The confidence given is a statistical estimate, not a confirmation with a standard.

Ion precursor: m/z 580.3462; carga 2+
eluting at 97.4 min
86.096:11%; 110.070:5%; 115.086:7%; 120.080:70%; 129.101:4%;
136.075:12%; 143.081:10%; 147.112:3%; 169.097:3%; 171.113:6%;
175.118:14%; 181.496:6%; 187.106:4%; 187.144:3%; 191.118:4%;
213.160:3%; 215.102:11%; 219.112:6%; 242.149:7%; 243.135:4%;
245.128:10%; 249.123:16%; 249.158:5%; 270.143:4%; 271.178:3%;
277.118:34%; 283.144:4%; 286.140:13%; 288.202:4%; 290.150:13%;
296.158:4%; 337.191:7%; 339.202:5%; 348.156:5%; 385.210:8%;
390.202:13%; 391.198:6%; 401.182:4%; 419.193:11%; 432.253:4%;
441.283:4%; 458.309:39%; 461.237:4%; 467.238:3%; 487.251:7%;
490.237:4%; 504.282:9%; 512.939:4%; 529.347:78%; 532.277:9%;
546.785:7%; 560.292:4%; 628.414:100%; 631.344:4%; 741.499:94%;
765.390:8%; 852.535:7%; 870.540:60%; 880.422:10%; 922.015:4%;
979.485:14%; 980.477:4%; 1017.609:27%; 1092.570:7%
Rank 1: AAFELVAGLLR
Confidence in the match: secure
Molecular formula: C54H90N14O14
Matched intensity: 78%
Bonds covered: 8 of 10
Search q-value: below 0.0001
Organism: Toxoplasma gondii
Neutral mass: 1158.678 Da
Labelled peaks: 86.096 is L/I immonium, 115.086 is a2, 120.080 is F immonium, 143.081 is b2, 171.113 is int(VA), 175.118 is y1, 191.118 is int(AF-CO), 213.160 is int(LV), 219.112 is int(AF), 242.149 is int(AGL), 243.135 is int(EL), 249.123 is int(FE-CO), 271.178 is y2-NH3, 277.118 is int(FE), 288.202 is y2, 290.150 is b3, 348.156 is int(AFE), 390.202 is int(FEL), 391.198 is a4, 401.182 is b4-H2O, 419.193 is b4, 441.283 is y4-NH3, 458.309 is y4, 461.237 is int(AFEL), 504.282 is a5, 529.347 is y5, 532.277 is b5, 628.414 is y6, 631.344 is b6, 741.499 is y7, 852.535 is y8-H2O, 870.540 is y8, 1017.609 is y9

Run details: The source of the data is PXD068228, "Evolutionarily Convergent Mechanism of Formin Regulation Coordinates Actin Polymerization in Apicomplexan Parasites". Material from Toxoplasma gondii ME49 was analysed. For digestion, trypsin was used. The measurements were made on Orbitrap Eclipse.